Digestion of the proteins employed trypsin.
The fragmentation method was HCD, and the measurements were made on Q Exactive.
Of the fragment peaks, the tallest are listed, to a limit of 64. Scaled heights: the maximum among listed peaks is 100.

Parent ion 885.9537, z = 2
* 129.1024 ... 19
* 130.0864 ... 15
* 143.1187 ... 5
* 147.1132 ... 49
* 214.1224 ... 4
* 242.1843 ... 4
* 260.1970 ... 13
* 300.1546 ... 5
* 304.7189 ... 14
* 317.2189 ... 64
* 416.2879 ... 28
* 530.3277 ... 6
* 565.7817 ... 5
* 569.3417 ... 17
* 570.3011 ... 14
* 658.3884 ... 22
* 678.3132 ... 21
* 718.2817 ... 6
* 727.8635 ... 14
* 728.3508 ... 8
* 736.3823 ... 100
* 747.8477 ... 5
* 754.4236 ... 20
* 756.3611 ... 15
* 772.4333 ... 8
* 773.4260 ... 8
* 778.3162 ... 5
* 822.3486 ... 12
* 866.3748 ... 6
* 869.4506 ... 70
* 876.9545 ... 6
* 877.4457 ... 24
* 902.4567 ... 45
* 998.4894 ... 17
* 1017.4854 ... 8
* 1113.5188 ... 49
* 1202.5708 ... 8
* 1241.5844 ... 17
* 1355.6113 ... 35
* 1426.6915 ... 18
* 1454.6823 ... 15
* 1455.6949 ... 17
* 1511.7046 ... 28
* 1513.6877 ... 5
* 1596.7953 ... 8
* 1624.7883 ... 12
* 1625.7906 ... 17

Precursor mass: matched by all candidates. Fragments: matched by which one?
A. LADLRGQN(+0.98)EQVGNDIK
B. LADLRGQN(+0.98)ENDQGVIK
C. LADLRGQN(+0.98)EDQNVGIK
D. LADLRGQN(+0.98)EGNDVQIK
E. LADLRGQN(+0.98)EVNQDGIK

(C)
The b and y ions that match come to 15 for A, 18 for B, 24 for C, 15 for D and 17 for E.

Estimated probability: 0.99
Interpreted peaks: y1-H2O (129.1024); y1-NH3 (130.0864); y1 (147.1132); y2-H2O (242.1843); y2 (260.1970); b3 (300.1546); y3 (317.2189); y4 (416.2879); y5 (530.3277); b5 (569.3417); y6 (658.3884); b12^2+ (678.3132); y13-NH3^2+ (727.8635); y13^2+ (736.3823); b14-NH3^2+ (747.8477); b7 (754.4236); b14^2+ (756.3611); y7 (773.4260); b8 (869.4506); prec-H2O^2+ (876.9545); prec-NH3^2+ (877.4457); y8 (902.4567); b9 (998.4894); y9 (1017.4854); b10 (1113.5188); y11 (1202.5708); b11 (1241.5844); b12 (1355.6113); a13 (1426.6915); b13 (1454.6823); b13 M+1 (1455.6949); b14 (1511.7046); a15 (1596.7953); b15 (1624.7883); b15 M+1 (1625.7906)